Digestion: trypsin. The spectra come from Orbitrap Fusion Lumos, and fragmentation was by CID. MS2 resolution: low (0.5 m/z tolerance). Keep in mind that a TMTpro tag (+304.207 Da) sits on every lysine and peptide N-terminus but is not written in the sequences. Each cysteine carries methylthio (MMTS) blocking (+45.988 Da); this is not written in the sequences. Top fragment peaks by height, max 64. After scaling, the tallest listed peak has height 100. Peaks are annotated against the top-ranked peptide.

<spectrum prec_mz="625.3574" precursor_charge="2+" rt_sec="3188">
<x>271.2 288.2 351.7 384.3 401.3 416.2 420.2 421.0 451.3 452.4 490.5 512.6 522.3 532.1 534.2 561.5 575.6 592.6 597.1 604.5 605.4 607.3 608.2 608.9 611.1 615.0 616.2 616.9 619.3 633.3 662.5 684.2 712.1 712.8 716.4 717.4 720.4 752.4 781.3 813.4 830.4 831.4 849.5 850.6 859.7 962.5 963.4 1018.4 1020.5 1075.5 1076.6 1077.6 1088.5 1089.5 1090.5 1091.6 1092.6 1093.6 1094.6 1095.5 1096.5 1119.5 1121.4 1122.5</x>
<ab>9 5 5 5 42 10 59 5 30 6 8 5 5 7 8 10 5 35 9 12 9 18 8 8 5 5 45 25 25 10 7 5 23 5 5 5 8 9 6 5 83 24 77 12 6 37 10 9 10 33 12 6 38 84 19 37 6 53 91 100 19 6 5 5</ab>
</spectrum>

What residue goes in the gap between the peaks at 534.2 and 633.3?
A difference of 99.1 is observed; it matches valine (V), residue mass 99.1.

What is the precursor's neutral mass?
With 1.00728 as the proton mass, (m/z − 1.00728) × 2 = 1248.700 Da.

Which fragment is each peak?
[(288.2, "y2"), (401.3, "y3"), (716.4, "y6"), (830.4, "y7"), (416.2, "y7^2"), (420.2, "b1"), (534.2, "b2"), (633.3, "b3"), (720.4, "b4"), (849.5, "b5"), (962.5, "b6"), (1075.5, "b7"), (271.2, "y2-17"), (384.3, "y3-17"), (813.4, "y7-17"), (850.6, "b5 isotope"), (963.4, "b6 isotope"), (1076.6, "b7 isotope")]

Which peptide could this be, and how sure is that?
DNVSEILR
Confidence in the match: 0.99

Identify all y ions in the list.
y2, y3, y6 and y7.

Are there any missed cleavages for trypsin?
None.

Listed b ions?
b1, b2, b3, b4, b5, b6 and b7.

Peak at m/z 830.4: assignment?
m/z: 830.4 | Ion: y7 | Description: the last 7 residues (NVSEILR), charge 1+